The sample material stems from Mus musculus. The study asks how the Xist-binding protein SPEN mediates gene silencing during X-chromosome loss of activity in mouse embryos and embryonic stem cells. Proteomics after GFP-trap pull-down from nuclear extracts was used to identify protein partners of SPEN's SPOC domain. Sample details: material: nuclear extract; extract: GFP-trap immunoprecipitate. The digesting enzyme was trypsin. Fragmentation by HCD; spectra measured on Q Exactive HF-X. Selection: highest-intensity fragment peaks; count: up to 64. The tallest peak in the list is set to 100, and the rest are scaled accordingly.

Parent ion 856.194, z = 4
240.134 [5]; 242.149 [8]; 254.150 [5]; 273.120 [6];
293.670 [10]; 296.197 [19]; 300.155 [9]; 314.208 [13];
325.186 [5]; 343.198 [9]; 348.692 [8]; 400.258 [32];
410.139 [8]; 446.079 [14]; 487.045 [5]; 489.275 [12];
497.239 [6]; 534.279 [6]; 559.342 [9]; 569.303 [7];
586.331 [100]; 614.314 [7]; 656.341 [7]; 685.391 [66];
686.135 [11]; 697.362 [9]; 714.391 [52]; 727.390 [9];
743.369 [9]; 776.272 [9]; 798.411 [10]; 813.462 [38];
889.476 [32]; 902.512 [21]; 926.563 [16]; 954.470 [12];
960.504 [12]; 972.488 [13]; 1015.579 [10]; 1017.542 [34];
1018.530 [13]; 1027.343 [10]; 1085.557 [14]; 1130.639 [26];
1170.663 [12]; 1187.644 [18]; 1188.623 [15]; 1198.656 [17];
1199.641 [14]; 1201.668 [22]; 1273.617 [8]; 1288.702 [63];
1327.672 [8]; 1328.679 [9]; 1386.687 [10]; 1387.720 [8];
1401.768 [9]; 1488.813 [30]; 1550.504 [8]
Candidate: GMPPYGQLAASSLLSQQYAASLGLGAGFPSTPVGK (0.90)
Modified residues: none | Elemental formula: C154H241N39O47S | Monoisotopic mass: 3420.7388 Da | Intensity explained: 32% | Bond coverage: 9 of 34 | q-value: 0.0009 | Protein match: Protein LSM14 homolog B (Lsm14b, Q8CGC4) | Species: Mus musculus | Precursor neutral mass: 3420.747 Da
Explained peaks: y(5)-H2O^2 242.15, int PVG 254.15, int SLL-H2O 296.20, int SLL 314.21, y(7)^2 343.20, y(4) 400.26, int PPYGQL 656.34, y(7) 685.39, y(9) 889.48, y(10) 960.50, y(11) 1017.54, y(21)^2 1018.53, y(12) 1130.64, y(13) 1187.64, b(13) 1273.62, b(14) 1386.69